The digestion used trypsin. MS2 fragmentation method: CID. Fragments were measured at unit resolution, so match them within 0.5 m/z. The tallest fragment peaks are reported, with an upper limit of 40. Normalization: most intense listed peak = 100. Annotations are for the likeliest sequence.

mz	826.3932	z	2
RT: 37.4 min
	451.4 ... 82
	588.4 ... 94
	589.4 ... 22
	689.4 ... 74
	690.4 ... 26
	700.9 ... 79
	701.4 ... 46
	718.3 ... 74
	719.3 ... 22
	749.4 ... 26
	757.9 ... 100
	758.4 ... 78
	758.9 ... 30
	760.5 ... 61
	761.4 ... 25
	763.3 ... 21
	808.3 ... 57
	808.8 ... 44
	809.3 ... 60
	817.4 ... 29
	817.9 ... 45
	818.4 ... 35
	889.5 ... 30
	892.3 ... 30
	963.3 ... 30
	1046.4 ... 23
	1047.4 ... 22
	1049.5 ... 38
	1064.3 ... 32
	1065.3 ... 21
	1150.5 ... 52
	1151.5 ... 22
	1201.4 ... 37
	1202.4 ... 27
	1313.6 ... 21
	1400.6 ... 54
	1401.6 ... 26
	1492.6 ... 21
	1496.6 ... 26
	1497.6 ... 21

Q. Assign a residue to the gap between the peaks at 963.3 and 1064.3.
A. The gap amounts to 101.0; the matching residue is threonine (T) at residue mass 101.0.

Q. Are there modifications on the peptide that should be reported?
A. Yes (carbamidomethylation on C6 and a TMTpro tag on K11).

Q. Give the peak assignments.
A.
m/z 451.4: y1
m/z 588.4: y2
m/z 589.4: y2 13C
m/z 689.4: y3
m/z 690.4: y3 13C
m/z 700.9: y9^2+
m/z 757.9: y10^2+
m/z 760.5: y4
m/z 761.4: y4 13C
m/z 763.3: b6
m/z 817.4: precursor-18^2+
m/z 818.4: precursor-17^2+
m/z 889.5: y5
m/z 892.3: b7
m/z 963.3: b8
m/z 1046.4: b9-18
m/z 1049.5: y6
m/z 1064.3: b9
m/z 1065.3: b9 13C
m/z 1150.5: y7
m/z 1151.5: y7 13C
m/z 1201.4: b10
m/z 1202.4: b10 13C
m/z 1313.6: y8
m/z 1400.6: y9
m/z 1401.6: y9 13C

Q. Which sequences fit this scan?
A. {"HNSYTC[Carbamidomethyl]EATHK[TMTpro]": "99%"}

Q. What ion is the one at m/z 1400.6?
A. You are looking at y9 at m/z 1400.6, which corresponds to the last 9 residues (SYTCEATHK), charge 1+.

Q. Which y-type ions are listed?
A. y1, y2, y3, y4, y5, y6, y7, y8, y9 and y10.

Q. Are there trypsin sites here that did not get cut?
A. Zero missed sites.

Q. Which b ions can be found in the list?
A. b6, b7, b8, b9 and b10.